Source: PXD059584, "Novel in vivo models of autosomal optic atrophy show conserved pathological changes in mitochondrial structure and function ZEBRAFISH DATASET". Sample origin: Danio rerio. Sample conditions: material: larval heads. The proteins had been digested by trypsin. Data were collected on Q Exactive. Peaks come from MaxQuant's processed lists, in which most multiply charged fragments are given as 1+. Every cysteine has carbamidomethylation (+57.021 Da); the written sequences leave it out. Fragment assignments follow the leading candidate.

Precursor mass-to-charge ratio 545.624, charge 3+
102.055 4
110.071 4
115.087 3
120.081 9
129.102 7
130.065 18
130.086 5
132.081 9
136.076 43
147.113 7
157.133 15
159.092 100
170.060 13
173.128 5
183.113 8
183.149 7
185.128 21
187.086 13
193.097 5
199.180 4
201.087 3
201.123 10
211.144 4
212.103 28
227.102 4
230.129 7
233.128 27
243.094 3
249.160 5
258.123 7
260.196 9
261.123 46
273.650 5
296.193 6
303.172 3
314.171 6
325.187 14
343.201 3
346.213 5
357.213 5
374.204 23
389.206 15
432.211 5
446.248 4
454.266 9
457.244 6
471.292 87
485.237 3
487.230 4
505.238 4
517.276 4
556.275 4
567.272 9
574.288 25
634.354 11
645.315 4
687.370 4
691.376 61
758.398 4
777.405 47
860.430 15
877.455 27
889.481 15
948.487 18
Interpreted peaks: [(147.11, "y1"), (260.20, "y2"), (471.29, "y4"), (634.35, "y5"), (691.38, "y6"), (877.46, "y7"), (948.49, "y8"), (185.13, "b2"), (314.17, "b3"), (574.29, "b5"), (687.37, "b6"), (129.10, "y1-H2O"), (130.09, "y1-NH3"), (357.21, "y3-NH3"), (454.27, "y4-NH3"), (860.43, "y7-NH3"), (556.28, "b5-H2O"), (157.13, "a2"), (201.09, "int(AE)"), (212.10, "int(PN)"), (227.10, "int(EP)"), (230.13, "int(AW-CO)"), (233.13, "int(PY-CO)"), (258.12, "int(AW)"), (261.12, "int(PY)"), (325.19, "int(PNL)"), (374.20, "int(PYI)"), (102.06, "Imm-E"), (136.08, "Imm-Y"), (159.09, "Imm-W")]
Proposed sequence: IAEPYIAWGYPNLK (confidence 0.99)
Mods: none | Calculated monoisotopic mass: 1633.8504 Da | Explained intensity: 71% | Bonds covered: 10 of 13 | From protein: Large ribosomal subunit protein uL30 (rpl7, Q6Q417) | Organism: Danio rerio | Neutral mass: 1633.850 Da